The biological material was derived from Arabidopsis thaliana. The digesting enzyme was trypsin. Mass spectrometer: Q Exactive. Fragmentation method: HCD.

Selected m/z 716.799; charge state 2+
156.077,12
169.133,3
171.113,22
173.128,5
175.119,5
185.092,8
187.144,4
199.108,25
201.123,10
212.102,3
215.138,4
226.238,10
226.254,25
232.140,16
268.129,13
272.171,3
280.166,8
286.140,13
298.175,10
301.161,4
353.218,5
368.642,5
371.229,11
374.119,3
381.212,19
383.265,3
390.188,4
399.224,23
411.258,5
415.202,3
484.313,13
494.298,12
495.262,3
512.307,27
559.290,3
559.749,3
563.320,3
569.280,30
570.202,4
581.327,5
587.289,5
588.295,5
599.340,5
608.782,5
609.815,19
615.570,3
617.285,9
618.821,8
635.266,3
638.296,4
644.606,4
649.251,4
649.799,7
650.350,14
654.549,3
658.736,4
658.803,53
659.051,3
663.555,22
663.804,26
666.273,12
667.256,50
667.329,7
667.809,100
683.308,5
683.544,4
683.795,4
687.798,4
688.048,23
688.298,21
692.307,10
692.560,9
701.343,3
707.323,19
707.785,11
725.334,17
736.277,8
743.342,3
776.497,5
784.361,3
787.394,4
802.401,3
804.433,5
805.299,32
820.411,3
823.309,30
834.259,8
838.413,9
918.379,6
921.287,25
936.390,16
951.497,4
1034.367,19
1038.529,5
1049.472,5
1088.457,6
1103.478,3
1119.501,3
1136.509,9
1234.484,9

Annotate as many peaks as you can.
667.809 [precursor-H3PO4++], 667.256 [y6], 569.280 [y6-H3PO4], 823.309 [y8-H3PO4], 512.307 [b5], 921.287 [y8], 199.108 [b2], 399.224 [b4], 171.113 [a2], 381.212 [b4-H2O], 1034.367 [y9], 936.390 [y9-H3PO4], 232.140 [y2], 286.140 [b3], 268.129 [b3-H2O], 484.313 [a5], 666.273 [y12++], 494.298 [b5-H2O], 707.785 [precursor-H2O++], 371.229 [a4], 298.175 [PSL internal], 201.123 [SL internal], 1234.484 [y11], 1136.509 [y11-H3PO4], 617.285 [y12-H3PO4++], 280.166 [PSL-H2O internal], 834.259 [y7], 185.092 [PS internal], 736.277 [y7-H3PO4], 368.642 [y7-H3PO4++], 1049.472 [y10-H3PO4], 173.128 [SL-CO internal], 581.327 [b6-H2O], 411.258 [PSLL internal], 175.119 [y1], 599.340 [b6], 301.161 [y3-H3PO4], 570.202 [y5], 649.251 [y6-H2O], 1103.478 [b11-H3PO4], 415.202 [y4-H3PO4]

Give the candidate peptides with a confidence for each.
TPSLLSS(ph)PGNS(ph)GR 99%

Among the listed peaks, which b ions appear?
b2, b3, b4, b5 and b6.

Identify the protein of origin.
(thale cress) hypothetical protein (AT9943_LOCUS6872, A0A7G2E8V0), residues 91 to 103 (other genes whose proteins hold it: 4).

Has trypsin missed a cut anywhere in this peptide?
None were missed.

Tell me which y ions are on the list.
y1, y2, y5, y6, y7, y8, y9, y11 and y12.